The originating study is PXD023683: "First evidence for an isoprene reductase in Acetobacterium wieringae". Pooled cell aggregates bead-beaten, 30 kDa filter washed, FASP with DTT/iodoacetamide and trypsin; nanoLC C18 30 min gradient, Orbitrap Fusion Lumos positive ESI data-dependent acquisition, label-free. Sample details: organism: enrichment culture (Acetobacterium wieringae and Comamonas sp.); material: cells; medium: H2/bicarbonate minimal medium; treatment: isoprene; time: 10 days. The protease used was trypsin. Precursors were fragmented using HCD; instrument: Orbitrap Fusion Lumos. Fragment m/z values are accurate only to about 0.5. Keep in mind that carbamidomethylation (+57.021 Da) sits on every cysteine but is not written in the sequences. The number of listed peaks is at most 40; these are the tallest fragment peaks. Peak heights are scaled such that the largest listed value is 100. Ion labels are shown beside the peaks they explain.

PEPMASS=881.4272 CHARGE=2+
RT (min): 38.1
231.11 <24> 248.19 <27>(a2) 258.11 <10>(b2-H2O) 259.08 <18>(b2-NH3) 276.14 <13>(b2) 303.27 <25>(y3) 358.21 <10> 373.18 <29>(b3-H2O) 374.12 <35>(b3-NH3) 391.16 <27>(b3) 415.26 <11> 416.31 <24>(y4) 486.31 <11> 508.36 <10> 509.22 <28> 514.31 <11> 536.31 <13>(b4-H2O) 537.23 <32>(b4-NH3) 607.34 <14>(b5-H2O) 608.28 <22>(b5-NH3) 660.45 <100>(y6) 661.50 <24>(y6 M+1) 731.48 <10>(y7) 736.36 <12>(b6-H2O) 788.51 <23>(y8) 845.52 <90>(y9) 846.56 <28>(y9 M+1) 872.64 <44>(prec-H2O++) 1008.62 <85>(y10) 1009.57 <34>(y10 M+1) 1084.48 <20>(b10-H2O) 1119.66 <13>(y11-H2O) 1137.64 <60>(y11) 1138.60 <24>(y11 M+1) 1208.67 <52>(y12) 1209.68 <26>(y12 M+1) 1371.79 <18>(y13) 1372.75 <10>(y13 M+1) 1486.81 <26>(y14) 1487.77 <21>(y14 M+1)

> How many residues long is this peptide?
Length: 16 residues.

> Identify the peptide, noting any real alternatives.
QFDYAEYGGAPFLGVK - 99%